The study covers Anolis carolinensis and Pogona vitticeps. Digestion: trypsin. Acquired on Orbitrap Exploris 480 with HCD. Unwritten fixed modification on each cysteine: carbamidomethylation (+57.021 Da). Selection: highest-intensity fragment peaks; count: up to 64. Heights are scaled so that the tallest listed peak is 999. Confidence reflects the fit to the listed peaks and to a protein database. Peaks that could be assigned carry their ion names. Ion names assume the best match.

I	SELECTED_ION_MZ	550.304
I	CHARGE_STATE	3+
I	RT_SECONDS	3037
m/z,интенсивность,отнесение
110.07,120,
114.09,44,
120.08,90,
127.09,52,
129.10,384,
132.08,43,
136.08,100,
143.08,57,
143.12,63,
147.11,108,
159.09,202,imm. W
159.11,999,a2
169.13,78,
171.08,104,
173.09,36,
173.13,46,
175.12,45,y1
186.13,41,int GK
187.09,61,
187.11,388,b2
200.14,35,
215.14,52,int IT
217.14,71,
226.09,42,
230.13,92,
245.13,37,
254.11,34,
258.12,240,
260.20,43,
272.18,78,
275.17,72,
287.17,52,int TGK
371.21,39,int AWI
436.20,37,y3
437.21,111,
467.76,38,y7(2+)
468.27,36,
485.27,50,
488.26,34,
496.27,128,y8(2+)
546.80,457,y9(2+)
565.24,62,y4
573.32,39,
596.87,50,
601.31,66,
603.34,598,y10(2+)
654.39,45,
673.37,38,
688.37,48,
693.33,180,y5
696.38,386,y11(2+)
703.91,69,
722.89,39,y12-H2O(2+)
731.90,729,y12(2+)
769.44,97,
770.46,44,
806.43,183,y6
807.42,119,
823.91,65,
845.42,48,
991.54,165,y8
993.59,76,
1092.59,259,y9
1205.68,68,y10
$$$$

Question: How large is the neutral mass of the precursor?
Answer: Multiplying (m/z − 1.00728) by 3 gives a neutral mass of 1647.890 Da.

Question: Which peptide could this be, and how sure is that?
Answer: SVAWITGKIKECTR
Confidence: 0.99

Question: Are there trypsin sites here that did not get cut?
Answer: Yes, 2; the enzyme did not cut after K8 and K10.